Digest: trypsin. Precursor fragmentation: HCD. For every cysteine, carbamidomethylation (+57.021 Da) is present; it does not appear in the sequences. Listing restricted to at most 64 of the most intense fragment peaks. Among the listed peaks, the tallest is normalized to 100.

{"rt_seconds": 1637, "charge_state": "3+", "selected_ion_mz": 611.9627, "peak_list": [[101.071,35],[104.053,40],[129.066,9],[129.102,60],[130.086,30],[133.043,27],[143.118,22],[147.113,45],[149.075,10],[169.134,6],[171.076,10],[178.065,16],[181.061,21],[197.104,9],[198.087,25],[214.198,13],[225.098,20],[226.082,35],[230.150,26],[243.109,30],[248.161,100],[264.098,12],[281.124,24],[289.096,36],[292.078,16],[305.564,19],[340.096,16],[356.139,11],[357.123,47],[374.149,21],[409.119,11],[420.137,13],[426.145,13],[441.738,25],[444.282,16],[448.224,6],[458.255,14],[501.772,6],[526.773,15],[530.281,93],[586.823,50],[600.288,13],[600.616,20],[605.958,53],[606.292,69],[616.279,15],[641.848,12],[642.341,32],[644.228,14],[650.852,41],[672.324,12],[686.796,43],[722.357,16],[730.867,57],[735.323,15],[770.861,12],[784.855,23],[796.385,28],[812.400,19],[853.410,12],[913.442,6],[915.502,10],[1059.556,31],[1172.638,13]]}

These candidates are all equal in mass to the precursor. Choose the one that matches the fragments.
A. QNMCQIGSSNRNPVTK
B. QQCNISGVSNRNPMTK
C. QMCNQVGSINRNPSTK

Answer: A (QNMCQIGSSNRNPVTK).

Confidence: secure
Explained peaks:
- a1, 101.07
- Imm-M, 104.05
- y1-H2O, 129.10
- y1-NH3, 130.09
- Imm-C(cam), 133.04
- y1, 147.11
- b2-H2O, 225.10
- b2-NH3, 226.08
- y2-H2O, 230.15
- b2, 243.11
- y2, 248.16
- CQ internal, 289.10
- MC internal, 292.08
- b3-H2O, 356.14
- b3-NH3, 357.12
- b3, 374.15
- MCQ internal, 420.14
- y4, 444.28
- y8++, 458.26
- y9++, 501.77
- y10++, 530.28
- y11++, 586.82
- precursor-H2O+++, 605.96
- precursor-NH3+++, 606.29
- y12-H2O++, 641.85
- y12-NH3++, 642.34
- b5-H2O, 644.23
- y12++, 650.85
- b12-H2O++, 686.80
- y13-NH3++, 722.36
- y13++, 730.87
- b13-H2O++, 735.32
- b14-H2O++, 784.86
- y14++, 796.39
- y15++, 853.41
- y8, 915.50
- y10, 1059.56
- y11, 1172.64